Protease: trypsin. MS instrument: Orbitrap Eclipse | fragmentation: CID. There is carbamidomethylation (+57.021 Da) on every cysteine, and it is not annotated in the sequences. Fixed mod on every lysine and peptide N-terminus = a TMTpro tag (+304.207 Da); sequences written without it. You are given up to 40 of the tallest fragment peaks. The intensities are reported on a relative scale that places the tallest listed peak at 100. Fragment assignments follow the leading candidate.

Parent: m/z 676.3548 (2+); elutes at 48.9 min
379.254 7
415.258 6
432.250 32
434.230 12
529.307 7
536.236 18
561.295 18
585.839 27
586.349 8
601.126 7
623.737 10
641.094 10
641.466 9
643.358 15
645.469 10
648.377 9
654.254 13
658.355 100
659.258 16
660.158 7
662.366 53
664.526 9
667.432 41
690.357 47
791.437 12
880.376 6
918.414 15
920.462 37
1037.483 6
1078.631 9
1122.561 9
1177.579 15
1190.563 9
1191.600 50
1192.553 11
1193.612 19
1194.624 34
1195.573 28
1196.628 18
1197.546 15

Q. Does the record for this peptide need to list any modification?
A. No modifications to list.

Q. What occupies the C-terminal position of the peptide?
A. The residue is arginine (R).

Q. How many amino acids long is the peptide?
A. Its length is 9 residues.

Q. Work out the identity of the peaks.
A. 662.37 = b3, 690.36 = y6, 920.46 = b5, 432.25 = y4, 561.30 = y5, 1177.58 = b8, 791.44 = b4

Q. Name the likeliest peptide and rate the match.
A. ELDEETGVR
Match confidence: 99%